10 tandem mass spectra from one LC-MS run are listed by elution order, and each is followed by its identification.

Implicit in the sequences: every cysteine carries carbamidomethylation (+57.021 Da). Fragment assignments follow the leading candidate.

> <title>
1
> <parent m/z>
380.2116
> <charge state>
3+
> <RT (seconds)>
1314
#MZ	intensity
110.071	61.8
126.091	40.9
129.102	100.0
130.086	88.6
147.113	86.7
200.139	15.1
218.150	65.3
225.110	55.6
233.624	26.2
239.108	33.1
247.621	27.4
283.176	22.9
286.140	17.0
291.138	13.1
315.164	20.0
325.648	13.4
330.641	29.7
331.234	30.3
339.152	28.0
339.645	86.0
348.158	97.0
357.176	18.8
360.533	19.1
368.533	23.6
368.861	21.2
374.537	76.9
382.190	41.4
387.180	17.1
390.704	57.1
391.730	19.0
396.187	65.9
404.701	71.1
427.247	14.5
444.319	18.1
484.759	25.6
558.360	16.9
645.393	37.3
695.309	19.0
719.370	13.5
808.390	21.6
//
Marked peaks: 110.071 [imm H] | 129.102 [y1-H2O] | 130.086 [y1-NH3] | 147.113 [y1] | 200.139 [y2-H2O] | 218.150 [y2] | 239.108 [b4-NH3++] | 247.621 [b4++] | 286.140 [b2] | 291.138 [b5++] | 315.164 [int. SNL] | 331.234 [y3] | 339.152 [b6-H2O++] | 339.645 [b6-NH3++] | 348.158 [b6++] | 357.176 [b3] | 374.537 [precursor-NH3+++] | 391.730 [y7++] | 396.187 [b7-NH3++] | 404.701 [b7++] | 427.247 [y8++] | 444.319 [y4] | 484.759 [y9++] | 558.360 [y5] | 645.393 [y6] | 695.309 [b6] | 808.390 [b7]
Best match: (ac)-KDAHSNLLAK, 0.99
Share of listed intensity explained: 75%

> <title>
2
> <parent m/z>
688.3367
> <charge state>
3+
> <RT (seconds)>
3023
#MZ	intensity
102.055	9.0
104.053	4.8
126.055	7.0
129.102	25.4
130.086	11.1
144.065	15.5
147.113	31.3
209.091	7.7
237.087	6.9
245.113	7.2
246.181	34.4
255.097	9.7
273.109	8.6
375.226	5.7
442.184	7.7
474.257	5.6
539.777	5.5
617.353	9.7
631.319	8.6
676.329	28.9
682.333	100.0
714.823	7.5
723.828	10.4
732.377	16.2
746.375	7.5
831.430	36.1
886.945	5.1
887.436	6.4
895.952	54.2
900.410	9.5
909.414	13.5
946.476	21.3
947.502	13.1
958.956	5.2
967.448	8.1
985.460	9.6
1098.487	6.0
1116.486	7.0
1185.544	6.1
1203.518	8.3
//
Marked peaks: 102.055 [imm E] | 104.053 [imm M] | 129.102 [y1-H2O] | 130.086 [y1-NH3] | 144.065 [a1] | 147.113 [y1] | 245.113 [a2] | 246.181 [y2] | 255.097 [b2-H2O] | 273.109 [b2] | 375.226 [y3] | 474.257 [y8++] | 539.777 [y9++] | 617.353 [y5] | 631.319 [y16+++] | 682.333 [precursor-H2O+++] | 714.823 [b12-H2O++] | 723.828 [b12++] | 732.377 [y6] | 746.375 [y12++] | 831.430 [y14++] | 886.945 [y15-H2O++] | 887.436 [y15-NH3++] | 895.952 [y15++] | 900.410 [b15-H2O++] | 909.414 [b15++] | 946.476 [y16++] | 947.502 [y8] | 958.956 [b16++] | 967.448 [b8-H2O] | 985.460 [b8] | 1098.487 [b9-H2O] | 1116.486 [b9] | 1203.518 [b10]
Best match: (ac)-ETEGLRQEMSKDLEEVK, 0.99
Share of listed intensity explained: 89%

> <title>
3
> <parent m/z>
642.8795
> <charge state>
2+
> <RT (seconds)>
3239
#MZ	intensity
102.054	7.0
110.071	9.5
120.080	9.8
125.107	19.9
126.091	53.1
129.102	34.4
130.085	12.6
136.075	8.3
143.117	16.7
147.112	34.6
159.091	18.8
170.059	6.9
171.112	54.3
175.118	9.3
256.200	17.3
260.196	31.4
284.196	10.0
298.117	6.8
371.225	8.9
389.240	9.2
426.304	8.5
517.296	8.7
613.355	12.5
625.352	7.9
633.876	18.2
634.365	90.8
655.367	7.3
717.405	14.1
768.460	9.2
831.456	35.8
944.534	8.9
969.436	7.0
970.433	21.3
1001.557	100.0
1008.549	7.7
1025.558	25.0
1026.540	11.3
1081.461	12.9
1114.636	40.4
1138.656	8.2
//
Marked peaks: 102.054 [imm E] | 129.102 [y1-H2O] | 130.085 [y1-NH3] | 143.117 [a1] | 147.112 [y1] | 171.112 [b1] | 256.200 [a2] | 260.196 [y2] | 284.196 [b2] | 371.225 [y3-H2O] | 389.240 [y3] | 517.296 [y4] | 613.355 [y5-NH3] | 633.876 [precursor-H2O++] | 634.365 [precursor-NH3++] | 655.367 [b6] | 717.405 [y6] | 768.460 [b7] | 831.456 [y7] | 944.534 [y8] | 1001.557 [y9] | 1025.558 [b9] | 1114.636 [y10] | 1138.656 [b10]
Best match: (ac)-KLGINSLQELK, 0.99
Share of listed intensity explained: 74%

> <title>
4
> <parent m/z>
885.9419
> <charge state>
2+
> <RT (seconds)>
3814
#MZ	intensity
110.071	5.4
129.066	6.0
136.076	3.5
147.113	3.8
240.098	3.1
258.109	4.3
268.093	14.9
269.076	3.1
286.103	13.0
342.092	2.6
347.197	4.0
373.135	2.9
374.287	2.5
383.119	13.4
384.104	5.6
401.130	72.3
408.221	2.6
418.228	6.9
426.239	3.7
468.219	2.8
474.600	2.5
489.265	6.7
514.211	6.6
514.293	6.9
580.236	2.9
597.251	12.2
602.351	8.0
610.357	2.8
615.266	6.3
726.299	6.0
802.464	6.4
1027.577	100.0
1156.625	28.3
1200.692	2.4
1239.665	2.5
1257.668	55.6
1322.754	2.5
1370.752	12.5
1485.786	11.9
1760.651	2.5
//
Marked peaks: 129.066 [a1] | 147.113 [y1] | 258.109 [a2] | 268.093 [b2-H2O] | 269.076 [b2-NH3] | 286.103 [b2] | 347.197 [y3] | 373.135 [a3] | 383.119 [b3-H2O] | 384.104 [b3-NH3] | 401.130 [b3] | 418.228 [y4] | 489.265 [y5] | 514.211 [b4] | 514.293 [y10++] | 597.251 [b5-H2O] | 602.351 [y6] | 610.357 [int. PQSILA] | 615.266 [b5] | 726.299 [b6-H2O] | 802.464 [y8] | 1027.577 [y10] | 1156.625 [y11] | 1239.665 [y12-H2O] | 1257.668 [y12] | 1370.752 [y13] | 1485.786 [y14]
Best match: (ac)-NEDITEPQSILAAAEK, 0.99
Share of listed intensity explained: 92%

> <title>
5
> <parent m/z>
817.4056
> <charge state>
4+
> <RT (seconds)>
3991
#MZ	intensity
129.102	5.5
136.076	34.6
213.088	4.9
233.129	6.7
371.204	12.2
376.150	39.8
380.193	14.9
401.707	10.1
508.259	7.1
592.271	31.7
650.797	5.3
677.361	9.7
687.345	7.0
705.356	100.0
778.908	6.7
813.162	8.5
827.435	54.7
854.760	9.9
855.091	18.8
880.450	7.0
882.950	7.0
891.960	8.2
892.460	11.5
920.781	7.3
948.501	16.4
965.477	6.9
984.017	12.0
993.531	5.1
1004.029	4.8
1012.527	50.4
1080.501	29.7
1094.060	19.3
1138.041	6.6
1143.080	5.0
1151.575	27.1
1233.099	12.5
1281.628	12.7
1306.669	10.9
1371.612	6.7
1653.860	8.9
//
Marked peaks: 129.102 [y1-H2O] | 136.076 [imm Y] | 213.088 [int. PD] | 371.204 [y3] | 376.150 [int. PYD] | 380.193 [b3] | 401.707 [b7++] | 508.259 [y4] | 592.271 [b5] | 650.797 [b11++] | 677.361 [a6] | 687.345 [b6-H2O] | 705.356 [b6] | 778.908 [y13++] | 827.435 [y14++] | 854.760 [y22+++] | 855.091 [y22+++ M+1] | 880.450 [y7] | 882.950 [y15-H2O++] | 891.960 [y15++] | 892.460 [y23+++] | 948.501 [y16++] | 965.477 [b8] | 984.017 [y17++] | 993.531 [y8] | 1012.527 [y18++] | 1080.501 [b9] | 1094.060 [y19++] | 1151.575 [y20++] | 1233.099 [y21++] | 1281.628 [y22++] | 1306.669 [y11] | 1371.612 [b12] | 1653.860 [y14]
Best match: (ac)-HSLPDLPYDYGALEPHINAQIMQLHHSK, 0.99
Share of listed intensity explained: 94%

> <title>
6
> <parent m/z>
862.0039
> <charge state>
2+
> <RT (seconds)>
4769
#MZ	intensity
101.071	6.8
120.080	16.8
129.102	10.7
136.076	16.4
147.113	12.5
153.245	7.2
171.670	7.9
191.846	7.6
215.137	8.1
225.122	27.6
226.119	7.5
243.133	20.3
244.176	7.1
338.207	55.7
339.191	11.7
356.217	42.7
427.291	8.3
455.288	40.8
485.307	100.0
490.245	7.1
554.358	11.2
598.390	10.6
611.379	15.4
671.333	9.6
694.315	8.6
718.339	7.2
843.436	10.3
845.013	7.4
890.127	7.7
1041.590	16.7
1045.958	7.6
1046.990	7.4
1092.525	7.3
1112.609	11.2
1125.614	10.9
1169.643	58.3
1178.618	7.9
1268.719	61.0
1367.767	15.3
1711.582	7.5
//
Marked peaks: 101.071 [imm Q] | 129.102 [y1-H2O] | 147.113 [y1] | 215.137 [a2] | 225.122 [b2-H2O] | 226.119 [int. PQ] | 243.133 [b2] | 338.207 [b3-H2O] | 356.217 [b3] | 427.291 [a4] | 455.288 [b4] | 485.307 [y4] | 554.358 [b5] | 598.390 [y5] | 611.379 [b6] | 1041.590 [y9] | 1112.609 [y10] | 1125.614 [b11] | 1169.643 [y11] | 1268.719 [y12] | 1367.767 [y13]
Best match: (ac)-VTLVVGASQDIIPQLK, 0.99
Share of listed intensity explained: 76%

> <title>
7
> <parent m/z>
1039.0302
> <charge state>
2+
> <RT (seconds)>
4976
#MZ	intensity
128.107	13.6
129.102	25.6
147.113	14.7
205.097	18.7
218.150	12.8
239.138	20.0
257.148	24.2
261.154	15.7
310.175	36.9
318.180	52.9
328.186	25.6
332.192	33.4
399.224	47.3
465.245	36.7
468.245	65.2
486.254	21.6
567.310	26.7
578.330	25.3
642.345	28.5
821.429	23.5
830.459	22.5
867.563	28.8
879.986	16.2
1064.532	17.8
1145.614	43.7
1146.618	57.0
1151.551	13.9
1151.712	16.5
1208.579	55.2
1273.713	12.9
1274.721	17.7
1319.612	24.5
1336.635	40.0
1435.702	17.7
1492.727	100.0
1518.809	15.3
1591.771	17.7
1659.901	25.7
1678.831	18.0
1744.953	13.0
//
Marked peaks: 128.107 [a1] | 129.102 [y1-H2O] | 147.113 [y1] | 205.097 [int. GF] | 239.138 [b2-H2O] | 257.148 [b2] | 261.154 [y2] | 310.175 [b3-H2O] | 318.180 [int. LGF] | 328.186 [b3] | 399.224 [b4] | 465.245 [y4] | 468.245 [b5-H2O] | 486.254 [b5] | 567.310 [b6-H2O] | 578.330 [y5] | 642.345 [b7] | 821.429 [y7] | 1064.532 [y9] | 1151.551 [y10] | 1208.579 [y11] | 1319.612 [y12-NH3] | 1336.635 [y12] | 1435.702 [y13] | 1492.727 [y14] | 1678.831 [y16]
Best match: (ac)-LTAASVGVQGSGWGWLGFNK, 0.99
Share of listed intensity explained: 71%

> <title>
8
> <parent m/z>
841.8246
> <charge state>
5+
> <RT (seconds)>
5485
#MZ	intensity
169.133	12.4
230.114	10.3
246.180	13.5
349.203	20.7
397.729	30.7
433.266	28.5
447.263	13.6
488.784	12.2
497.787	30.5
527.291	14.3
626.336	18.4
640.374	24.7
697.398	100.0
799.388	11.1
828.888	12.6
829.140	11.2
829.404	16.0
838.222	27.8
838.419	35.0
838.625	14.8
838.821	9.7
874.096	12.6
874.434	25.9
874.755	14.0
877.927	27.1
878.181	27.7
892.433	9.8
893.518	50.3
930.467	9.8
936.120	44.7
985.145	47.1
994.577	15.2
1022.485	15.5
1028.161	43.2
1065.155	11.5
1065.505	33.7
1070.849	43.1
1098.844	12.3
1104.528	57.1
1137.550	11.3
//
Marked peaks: 230.114 [int. TQ] | 246.180 [y2] | 349.203 [b6++] | 397.729 [b7++] | 447.263 [b8++] | 488.784 [b9-H2O++] | 497.787 [b9++] | 527.291 [b4] | 626.336 [b11++] | 640.374 [b5] | 697.398 [b6] | 838.222 [precursor-NH3^5] | 838.419 [precursor-NH3^5 M+1] | 838.625 [precursor-NH3^5 M+2] | 838.821 [precursor-NH3^5 M+3] | 874.096 [y22+++] | 874.434 [y22+++ M+1] | 893.518 [b8] | 936.120 [y23+++] | 985.145 [y24+++] | 1028.161 [y25+++] | 1070.849 [y26+++] | 1104.528 [y27+++] | 1137.550 [y28+++]
Best match: LREQLGPVTQEFWDNLEKETEGLRQEMSKDLEEVK as its M+1 isotope, 0.85; or another sequence or form, 0.15
Share of listed intensity explained: 73%

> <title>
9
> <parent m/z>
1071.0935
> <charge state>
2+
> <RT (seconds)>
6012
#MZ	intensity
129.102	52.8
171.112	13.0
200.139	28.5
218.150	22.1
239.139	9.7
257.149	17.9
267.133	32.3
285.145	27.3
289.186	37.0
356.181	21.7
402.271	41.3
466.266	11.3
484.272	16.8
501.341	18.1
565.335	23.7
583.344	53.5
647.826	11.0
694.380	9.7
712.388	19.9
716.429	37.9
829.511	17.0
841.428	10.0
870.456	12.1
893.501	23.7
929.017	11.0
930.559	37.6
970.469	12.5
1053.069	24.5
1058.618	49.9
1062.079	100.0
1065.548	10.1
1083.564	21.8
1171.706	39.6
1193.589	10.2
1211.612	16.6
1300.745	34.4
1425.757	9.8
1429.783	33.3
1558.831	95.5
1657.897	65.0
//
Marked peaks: 129.102 [y1-H2O] | 200.139 [y2-H2O] | 218.150 [y2] | 257.149 [a2] | 267.133 [b2-H2O] | 285.145 [b2] | 289.186 [y3] | 356.181 [b3] | 402.271 [y4] | 466.266 [b4-H2O] | 484.272 [b4] | 501.341 [y5] | 565.335 [b5-H2O] | 583.344 [b5] | 647.826 [b11-H2O++] | 694.380 [b6-H2O] | 712.388 [b6] | 716.429 [y7] | 829.511 [y8] | 841.428 [b7] | 870.456 [b15++] | 893.501 [y16++] | 929.017 [y17++] | 930.559 [y9] | 970.469 [b8] | 1058.618 [y10] | 1062.079 [precursor-H2O++] | 1065.548 [b9-H2O] | 1083.564 [b9] | 1171.706 [y11] | 1211.612 [b10] | 1300.745 [y12] | 1425.757 [b12] | 1429.783 [y13] | 1558.831 [y14] | 1657.897 [y15]
Best match: (ac)-ELAKVEEEIQTLSQVLAAK, 0.99
Share of listed intensity explained: 95%

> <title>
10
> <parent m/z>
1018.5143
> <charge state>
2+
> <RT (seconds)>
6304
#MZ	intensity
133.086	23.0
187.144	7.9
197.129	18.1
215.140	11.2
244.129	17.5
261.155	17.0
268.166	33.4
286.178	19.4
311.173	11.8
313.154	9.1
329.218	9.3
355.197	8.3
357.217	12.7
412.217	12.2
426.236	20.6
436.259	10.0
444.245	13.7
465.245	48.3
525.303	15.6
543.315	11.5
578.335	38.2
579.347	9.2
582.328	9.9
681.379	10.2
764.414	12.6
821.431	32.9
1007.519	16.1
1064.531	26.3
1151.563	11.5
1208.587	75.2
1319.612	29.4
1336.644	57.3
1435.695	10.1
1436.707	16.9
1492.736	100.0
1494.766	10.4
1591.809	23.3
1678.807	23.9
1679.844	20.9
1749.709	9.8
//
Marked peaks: 187.144 [a2] | 197.129 [b2-H2O] | 215.140 [b2] | 244.129 [y2-NH3] | 261.155 [y2] | 268.166 [b3-H2O] | 286.178 [b3] | 329.218 [a4] | 357.217 [b4] | 426.236 [b5-H2O] | 444.245 [b5] | 465.245 [y4] | 525.303 [b6-H2O] | 543.315 [b6] | 578.335 [y5] | 582.328 [b7-H2O] | 681.379 [b8-H2O] | 764.414 [y6] | 821.431 [y7] | 1007.519 [y8] | 1064.531 [y9] | 1151.563 [y10] | 1208.587 [y11] | 1319.612 [y12-NH3] | 1336.644 [y12] | 1435.695 [y13] | 1436.707 [y13 M+1] | 1492.736 [y14] | 1591.809 [y15] | 1678.807 [y16]
Best match: LTAASVGVQGSGWGWLGFNK as its M+1 isotope, 0.90
Share of listed intensity explained: 86%

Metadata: Source species: Homo sapiens. Proteolysis: trypsin. The data were collected using HCD fragmentation.